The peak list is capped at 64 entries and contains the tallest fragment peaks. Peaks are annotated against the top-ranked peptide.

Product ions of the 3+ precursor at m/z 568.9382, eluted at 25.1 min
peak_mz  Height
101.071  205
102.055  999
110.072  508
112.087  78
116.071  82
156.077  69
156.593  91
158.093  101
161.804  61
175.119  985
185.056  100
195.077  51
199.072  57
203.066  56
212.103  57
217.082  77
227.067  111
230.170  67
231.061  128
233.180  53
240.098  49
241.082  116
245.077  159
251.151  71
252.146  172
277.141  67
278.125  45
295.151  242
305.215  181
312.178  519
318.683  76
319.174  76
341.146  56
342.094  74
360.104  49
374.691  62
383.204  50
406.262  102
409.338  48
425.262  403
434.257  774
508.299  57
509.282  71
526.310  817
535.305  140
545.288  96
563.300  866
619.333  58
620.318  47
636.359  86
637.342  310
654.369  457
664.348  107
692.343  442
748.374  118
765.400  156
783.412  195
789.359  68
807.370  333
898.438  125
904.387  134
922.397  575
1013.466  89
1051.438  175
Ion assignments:
| m/z | ion |
|---|---|
| 175.119 | y1 +R |
| 312.178 | y2 +H |
| 156.593 | y2(2+) |
| 425.262 | y3 +L |
| 526.310 | y4 +T |
| 654.369 | y5 +Q |
| 783.412 | y6 +E |
| 898.438 | y7 +D |
| 1013.466 | y8 +D |
| 434.257 | b1 +(tmtpro)-E |
| 563.300 | b2 +E |
| 692.343 | b3 +E |
| 807.370 | b4 +D |
| 922.397 | b5 +D |
| 1051.438 | b6 +E |
| 158.093 | y1-NH3 |
| 295.151 | y2-NH3 |
| 508.299 | y4-H2O |
| 509.282 | y4-NH3 |
| 636.359 | y5-H2O |
| 637.342 | y5-NH3 |
| 318.683 | y5-H2O(2+) |
| 319.174 | y5-NH3(2+) |
| 765.400 | y6-H2O |
| 383.204 | y6-H2O(2+) |
| 545.288 | b2-H2O |
| 789.359 | b4-H2O |
| 904.387 | b5-H2O |
| 406.262 | a1 |
| 535.305 | a2 |
| 664.348 | a3 |
| 203.066 | DD-CO internal |
| 217.082 | ED-CO internal |
| 227.067 | ED-H2O internal |
| 231.061 | DD internal |
| 245.077 | ED internal |
| 251.151 | LH internal |
| 342.094 | EDD-H2O internal |
| 360.104 | EDD internal |
| 101.071 | imm Q |
| 102.055 | imm E |
| 110.072 | imm H |
| 112.087 | imm R-NH3 |
| 305.215 | tag ion |
Best hit: (tmtpro)-EEEDDEQTLHR
Estimated probability: 99%
Calculated monoisotopic mass: 1703.7923 Da
Mass error: +0.3 ppm
Intensity explained: 89%
Protein's organism: Homo sapiens
Neutral mass: 1703.793 Da
Order not fixed by the main ion series: none

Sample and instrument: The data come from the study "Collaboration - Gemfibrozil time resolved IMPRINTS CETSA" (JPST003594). Source species: Homo sapiens. Enzymatic digestion was performed using trypsin. Instrument = Q Exactive; fragmentation = HCD.